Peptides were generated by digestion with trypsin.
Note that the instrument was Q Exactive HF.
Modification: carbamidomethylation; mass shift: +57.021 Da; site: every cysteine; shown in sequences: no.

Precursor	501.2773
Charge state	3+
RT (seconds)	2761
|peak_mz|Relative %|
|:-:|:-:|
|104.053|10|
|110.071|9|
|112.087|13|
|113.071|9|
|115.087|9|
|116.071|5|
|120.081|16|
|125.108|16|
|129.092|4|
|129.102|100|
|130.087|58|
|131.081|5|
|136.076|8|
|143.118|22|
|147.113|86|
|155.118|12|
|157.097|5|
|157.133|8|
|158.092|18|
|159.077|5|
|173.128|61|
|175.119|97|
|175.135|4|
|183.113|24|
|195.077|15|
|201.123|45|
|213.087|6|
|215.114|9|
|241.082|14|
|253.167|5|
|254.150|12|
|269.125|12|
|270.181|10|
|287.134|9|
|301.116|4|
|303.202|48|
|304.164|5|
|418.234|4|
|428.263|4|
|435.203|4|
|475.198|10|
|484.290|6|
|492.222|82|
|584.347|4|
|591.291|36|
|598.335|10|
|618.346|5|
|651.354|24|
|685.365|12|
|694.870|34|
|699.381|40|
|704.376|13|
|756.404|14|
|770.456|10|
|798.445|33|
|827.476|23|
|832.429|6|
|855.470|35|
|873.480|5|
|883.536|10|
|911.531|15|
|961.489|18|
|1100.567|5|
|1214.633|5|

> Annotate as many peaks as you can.
y1 175.12; y2 304.16; y3 435.20; y4 492.22; y5 591.29; y6 704.38; y7 832.43; y11^2+ 651.35; y12^2+ 694.87; b2 201.12; b7 798.45; b8 911.53; y1-17 158.09; y2-17 287.13; y4-17 475.20; b2-18 183.11; b3-18 254.15; a2 173.13; a7 770.46; a8 883.54; VG-28 internal 129.10; SA-28 internal 131.08; VG internal 157.10; SA internal 159.08; LVG internal 270.18; SALR internal 428.26; Imm-M 104.05; Imm-R-17 112.09

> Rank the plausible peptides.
{"LSALREQLVGMER": "99%"}

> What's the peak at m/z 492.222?
The m/z 492.222 peak is y4, meaning the last 4 residues (GMER), charge 1+.

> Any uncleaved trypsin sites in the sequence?
1 (after R5).

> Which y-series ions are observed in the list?
y1, y2, y3, y4, y5, y6, y7, y11 and y12.